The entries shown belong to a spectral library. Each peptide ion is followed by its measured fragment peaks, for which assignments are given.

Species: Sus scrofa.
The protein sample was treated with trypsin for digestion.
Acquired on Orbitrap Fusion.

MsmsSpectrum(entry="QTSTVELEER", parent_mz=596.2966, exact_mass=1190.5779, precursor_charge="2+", ions=[(127.086, 13), (129.102, 19), (137.004, 3), (143.082, 7), (145.059, 3), (147.113, 4), (155.082, 7), (157.097, 5), (157.111, 3), (171.076, 12), (173.129, 4), (173.497, 44), (175.119, 12, "y1"), (182.104, 4), (185.091, 4), (185.164, 5), (193.098, 5), (197.128, 4), (201.123, 6), (211.145, 5), (212.103, 4, "b2-H2O"), (215.139, 4), (230.117, 4, "b2"), (258.149, 4), (302.097, 5), (304.129, 7), (304.164, 6, "y2"), (322.141, 6), (337.152, 7), (355.073, 6), (355.162, 12), (356.071, 9), (358.069, 6), (373.174, 9), (373.221, 8), (378.172, 7), (383.157, 18), (401.169, 11, "b4-NH3"), (429.242, 4), (429.816, 4), (433.741, 66), (462.248, 5), (480.176, 6), (482.228, 5), (499.256, 5, "b5-H2O"), (506.223, 7), (507.245, 4), (518.776, 100), (546.287, 12, "y4"), (565.236, 5), (569.282, 5), (574.236, 16), (574.749, 5), (576.601, 7), (576.939, 13), (577.265, 17), (578.282, 10), (581.244, 5), (587.288, 49, "precursor-H2O++"), (667.333, 8), (672.333, 8), (672.835, 10), (675.331, 34, "y5"), (678.306, 26), (706.284, 13), (730.345, 5), (754.336, 6), (755.334, 15), (756.337, 21), (758.360, 10), (769.422, 18), (774.402, 13, "y6"), (791.390, 26), (807.367, 7), (815.377, 7), (815.870, 26), (816.372, 38), (817.353, 5), (835.333, 10), (866.481, 6), (870.399, 5), (875.450, 7, "y7"), (923.485, 6), (936.373, 20), (962.482, 20, "y8"), (978.434, 6)])
Reliability: very high

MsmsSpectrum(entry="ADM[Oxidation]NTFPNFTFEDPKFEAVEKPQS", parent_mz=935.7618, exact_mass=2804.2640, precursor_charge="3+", ions=[(173.460, 13), (173.496, 88), (173.506, 15), (216.099, 5, "y2-H2O"), (226.118, 8), (240.135, 5), (262.087, 8), (263.069, 7), (331.162, 47, "y3"), (334.107, 9, "b3"), (390.241, 5), (448.150, 7, "b4"), (452.738, 7), (459.256, 11, "y4"), (467.192, 4), (480.536, 5), (480.632, 4), (480.707, 5), (485.259, 5), (531.189, 12, "b5-H2O"), (532.177, 5, "b5-NH3"), (535.253, 8), (549.202, 15, "b5"), (558.291, 8), (573.328, 6), (585.325, 6), (607.296, 6), (616.966, 4), (626.288, 4), (630.336, 20, "y11++"), (657.299, 15), (658.294, 7), (659.331, 12), (661.231, 4), (678.260, 11, "b6-H2O"), (679.245, 10, "b6-NH3"), (687.365, 6, "y6"), (696.263, 6, "b6"), (704.342, 5), (710.364, 4), (737.375, 5), (759.346, 5), (768.331, 5), (772.424, 15), (786.345, 18), (793.317, 5, "b7"), (794.856, 6), (801.403, 8), (802.388, 8), (830.381, 6), (851.357, 31), (859.381, 7), (865.896, 5), (867.369, 7), (871.489, 22), (876.416, 5, "y15++"), (876.931, 6), (885.376, 7), (890.424, 7), (890.941, 5), (900.433, 6), (904.468, 8), (915.418, 5), (929.511, 15), (929.733, 4), (930.096, 6, "precursor-NH3+++"), (930.411, 7), (949.404, 12), (949.950, 10, "y16++"), (970.560, 15), (998.417, 9), (999.432, 9), (1002.985, 7), (1006.425, 24), (1006.974, 6, "y17++"), (1007.452, 13), (1027.433, 5), (1034.526, 6, "y9"), (1041.588, 9), (1046.488, 20, "y18-H2O++"), (1047.007, 9, "y18-NH3++"), (1055.511, 100, "y18++"), (1112.630, 7), (1120.514, 5, "y19-NH3++"), (1129.050, 23, "y19++"), (1129.547, 45, "y19++ isotope"), (1133.517, 6), (1135.506, 6), (1153.498, 10), (1170.554, 6, "y20-H2O++"), (1179.558, 6, "y20++"), (1205.548, 7), (1237.084, 8), (1259.663, 33, "y11"), (1268.528, 10), (1374.666, 6, "y12"), (1395.605, 5), (1650.780, 5, "y14"), (1651.773, 10, "y14 isotope"), (1779.856, 18)])
Reliability: very high